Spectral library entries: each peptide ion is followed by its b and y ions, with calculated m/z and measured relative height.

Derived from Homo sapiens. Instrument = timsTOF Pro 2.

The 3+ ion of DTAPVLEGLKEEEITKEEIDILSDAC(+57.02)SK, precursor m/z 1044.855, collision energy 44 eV
394.175	56	y3
580.240	28	y5
597.324	65	b6
667.272	53	y6
726.367	44	b7
780.356	53	y7
813.417	32	b15^2+
893.440	61	y8
896.472	75	b9
1006.507	100	b18^2+
1008.467	24	y9
1054.999	54	y18^2+
1063.049	69	b19^2+
1121.551	90	y10
1153.610	41	b11
1175.588	70	y20^2+
1268.620	69	y22^2+
1334.676	31	b24^2+
1423.223	20	y25^2+
1625.827	78	b15

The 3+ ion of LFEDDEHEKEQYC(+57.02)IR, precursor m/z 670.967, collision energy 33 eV
261.160	63	b2
448.234	31	y3
563.271	45	y8^2+
611.297	30	y4
631.801	29	y9^2+
636.773	56	b10^2+
696.322	48	y10^2+
739.356	31	y5
753.836	43	y11^2+
811.349	87	y12^2+
868.398	55	y6
875.870	100	y13^2+
886.358	33	b7
949.405	36	y14^2+
996.493	44	y7
1125.536	40	y8
1262.595	27	y9

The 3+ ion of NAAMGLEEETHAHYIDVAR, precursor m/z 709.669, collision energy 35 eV
257.124	55	b3
345.224	78	y3
445.186	34	b5
460.251	55	y4
541.281	55	y9^2+
591.804	60	y10^2+
656.326	92	y11^2+
687.313	54	b7
736.399	30	y6
785.368	100	y13^2+
870.421	72	y15^2+
873.458	40	y7
935.941	57	y16^2+
971.460	71	y17^2+
1081.554	13	y9
1182.601	22	y10

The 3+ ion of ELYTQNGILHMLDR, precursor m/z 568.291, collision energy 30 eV
534.270	45	y4
598.814	44	y10^2+
649.338	100	y11^2+
671.329	22	y5
730.869	34	y12^2+
784.413	32	y6
897.497	20	y7
1068.562	30	y9

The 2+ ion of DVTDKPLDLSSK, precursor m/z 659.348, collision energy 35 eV
431.177	57	b4
434.261	46	y4
549.288	49	y5
559.272	40	b5
656.325	76	b6
662.372	31	y6
759.425	100	y7
769.409	37	b7
884.436	32	b8
887.520	69	y8
997.520	22	b9
1002.547	44	y9
1084.552	24	b10
1103.594	6	y10

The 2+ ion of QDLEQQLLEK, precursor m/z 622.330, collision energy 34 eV
244.093	71	b2
357.177	47	b3
389.239	67	y3
502.324	100	y4
630.382	75	y5
758.441	82	y6
887.483	86	y7
1000.567	27	y8
1115.594	46	y9

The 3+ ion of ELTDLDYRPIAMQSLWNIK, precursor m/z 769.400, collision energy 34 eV
243.134	50	b2
374.240	54	y3
560.319	36	y4
572.293	47	b5
650.858	46	y11^2+
673.403	100	y5
687.320	87	b6
728.908	38	y12^2+
760.435	40	y6
810.440	48	y13^2+
817.398	26	b14^2+
867.953	77	y14^2+
888.494	41	y7
924.495	55	y15^2+
982.009	61	y16^2+
1019.534	39	y8
1032.533	62	y17^2+
1090.571	28	y9

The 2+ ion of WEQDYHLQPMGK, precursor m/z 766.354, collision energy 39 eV
432.228	82	y4
444.188	69	b3
673.370	32	y6
810.429	81	y7
859.337	54	b6
972.421	58	b7
973.492	79	y8
1088.519	46	y9
1100.480	38	b8
1197.532	63	b9
1216.578	69	y10
1328.573	100	b10
1345.620	64	y11

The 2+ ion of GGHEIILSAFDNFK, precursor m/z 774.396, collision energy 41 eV
381.152	38	b4
408.224	69	y3
494.236	47	b5
670.320	59	y5
720.404	100	b7
741.357	32	y6
828.389	49	y7
941.473	78	y8
1054.557	47	y9
1167.641	90	y10
1296.683	92	y11

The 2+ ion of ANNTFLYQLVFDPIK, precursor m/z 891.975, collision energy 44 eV
357.250	100	y3
619.345	56	y5
661.330	40	b6
718.413	68	y6
952.452	71	b8
1122.619	29	y9
1164.605	31	b10
1382.772	42	y11
1483.820	30	y12

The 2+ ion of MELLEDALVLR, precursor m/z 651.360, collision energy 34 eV
261.090	59	b2
374.174	95	b3
387.271	98	y3
500.355	54	y4
571.393	100	y5
686.420	63	y6
815.462	58	y7
928.546	89	y8
1041.630	81	y9